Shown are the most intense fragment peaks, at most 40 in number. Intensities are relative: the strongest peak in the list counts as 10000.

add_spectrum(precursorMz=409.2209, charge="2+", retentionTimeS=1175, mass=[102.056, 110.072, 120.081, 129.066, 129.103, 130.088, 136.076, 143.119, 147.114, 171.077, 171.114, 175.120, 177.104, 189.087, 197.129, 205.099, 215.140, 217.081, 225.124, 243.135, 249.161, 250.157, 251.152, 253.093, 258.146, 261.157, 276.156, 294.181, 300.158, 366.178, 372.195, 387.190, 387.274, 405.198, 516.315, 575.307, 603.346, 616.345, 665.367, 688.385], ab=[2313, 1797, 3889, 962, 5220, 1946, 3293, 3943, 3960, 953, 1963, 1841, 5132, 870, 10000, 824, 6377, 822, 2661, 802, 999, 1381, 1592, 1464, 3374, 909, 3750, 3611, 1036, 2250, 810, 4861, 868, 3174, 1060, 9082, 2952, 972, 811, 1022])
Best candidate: ELGLEEK
Match probability: 0.99
Mods: none
Formula: C35H60N8O14
Error: +5.3 ppm
Bonds covered: 6 of 6
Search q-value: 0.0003
Source protein: Small ribosomal subunit protein mS35 (RSM24, Q03976)
Location: 208-214
Residues the ladder does not order: none
Annotation:
147.114: y1
276.156: y2
405.198: y3
575.307: y5
688.385: y6
243.135: b2
300.158: b3
129.103: y1-H2O
130.088: y1-NH3
258.146: y2-H2O
387.190: y3-H2O
225.124: b2-H2O
102.056: a1
215.140: a2
143.119: int(LG-CO)
171.114: int(LG)

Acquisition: Taxon: Saccharomyces cerevisiae. Proteins were cut into peptides with trypsin. The fragmentation method was HCD.